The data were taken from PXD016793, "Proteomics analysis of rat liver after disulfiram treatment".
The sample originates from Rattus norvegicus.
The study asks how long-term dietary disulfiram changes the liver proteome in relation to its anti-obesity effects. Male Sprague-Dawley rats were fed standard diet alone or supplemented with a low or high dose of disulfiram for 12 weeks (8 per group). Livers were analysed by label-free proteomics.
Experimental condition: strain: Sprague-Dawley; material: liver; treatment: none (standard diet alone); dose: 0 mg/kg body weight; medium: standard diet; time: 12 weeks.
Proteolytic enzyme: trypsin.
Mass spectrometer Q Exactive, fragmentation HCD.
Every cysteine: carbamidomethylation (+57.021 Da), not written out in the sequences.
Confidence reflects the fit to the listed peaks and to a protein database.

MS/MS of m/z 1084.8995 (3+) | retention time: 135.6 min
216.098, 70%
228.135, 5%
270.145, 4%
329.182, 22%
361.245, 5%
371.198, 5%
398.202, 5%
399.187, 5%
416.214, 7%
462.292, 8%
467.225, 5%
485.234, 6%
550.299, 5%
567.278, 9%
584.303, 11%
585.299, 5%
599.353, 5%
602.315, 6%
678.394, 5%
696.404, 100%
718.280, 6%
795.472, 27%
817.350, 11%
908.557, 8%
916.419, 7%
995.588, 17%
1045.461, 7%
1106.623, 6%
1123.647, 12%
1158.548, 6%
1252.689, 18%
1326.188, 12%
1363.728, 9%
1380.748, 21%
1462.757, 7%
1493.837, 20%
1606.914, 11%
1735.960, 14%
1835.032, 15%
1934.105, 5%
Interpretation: TNLSSVSDCVQQVVELLQEQSIVPHTTIK (confidence 0.99)
PTMs: only the fixed ones; Theoretical neutral mass: 3251.6708 Da; Error: +1.8 ppm; Source protein: 3'-phosphoadenosine 5'-phosphosulfate synthase 2 (Papss2, F7FL77); Protein positions: 193-221
Annotation: 216.10 is b2 | 228.14 is int NL | 329.18 is b3 | 361.25 is y3 | 398.20 is b4-H2O | 399.19 is b4-NH3 | 416.21 is b4 | 462.29 is y4 | 485.23 is b5-H2O | 550.30 is int PHTTI | 584.30 is b6-H2O | 599.35 is y5 | 602.32 is b6 | 678.39 is y6-H2O | 696.40 is y6 | 795.47 is y7 | 908.56 is y8 | 995.59 is y9 | 1045.46 is b10-H2O | 1106.62 is y10-NH3 | 1123.65 is y10 | 1252.69 is y11 | 1326.19 is y23++ | 1363.73 is y12-NH3 | 1380.75 is y12 | 1462.76 is y26++ | 1493.84 is y13 | 1606.91 is y14 | 1735.96 is y15 | 1835.03 is y16 | 1934.11 is y17